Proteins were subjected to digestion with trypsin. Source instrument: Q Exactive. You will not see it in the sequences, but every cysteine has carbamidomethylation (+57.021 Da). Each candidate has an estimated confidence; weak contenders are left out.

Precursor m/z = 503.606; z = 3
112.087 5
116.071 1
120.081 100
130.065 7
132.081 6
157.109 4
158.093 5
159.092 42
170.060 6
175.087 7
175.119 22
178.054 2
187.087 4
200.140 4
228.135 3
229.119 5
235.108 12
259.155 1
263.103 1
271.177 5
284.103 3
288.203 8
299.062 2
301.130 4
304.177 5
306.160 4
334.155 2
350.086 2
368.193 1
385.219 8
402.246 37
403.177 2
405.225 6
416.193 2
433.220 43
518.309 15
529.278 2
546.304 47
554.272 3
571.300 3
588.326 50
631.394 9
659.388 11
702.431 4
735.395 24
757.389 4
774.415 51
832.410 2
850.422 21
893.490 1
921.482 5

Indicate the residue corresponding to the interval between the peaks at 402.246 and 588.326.
The residue matching the gap of 186.080 is tryptophan (W), residue mass 186.079.

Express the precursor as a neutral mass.
From (m/z − 1.00728) × 3 we get 1507.796 Da.

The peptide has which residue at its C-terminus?
R = arginine.

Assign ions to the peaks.
112.087,imm. R-NH3
120.081,imm. F
157.109,y1-H2O
158.093,y1-NH3
159.092,imm. W
175.119,y1
200.140,NL-CO internal
228.135,NL internal
229.119,LD internal
235.108,DF-CO internal
263.103,DF internal
271.177,y2-NH3
288.203,y2
301.130,WN internal
304.177,b2
306.160,FW-CO internal
334.155,FW internal
385.219,y3-NH3
402.246,y3
405.225,a3
416.193,b3-NH3
433.220,b3
518.309,a4
529.278,b4-NH3
546.304,b4
571.300,y4-NH3
588.326,y4
631.394,a5
659.388,b5
735.395,y5
757.389,b6-NH3
774.415,b6
832.410,y6-H2O
850.422,y6
893.490,a7
921.482,b7

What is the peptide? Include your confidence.
RFELLDFWNLR - 99%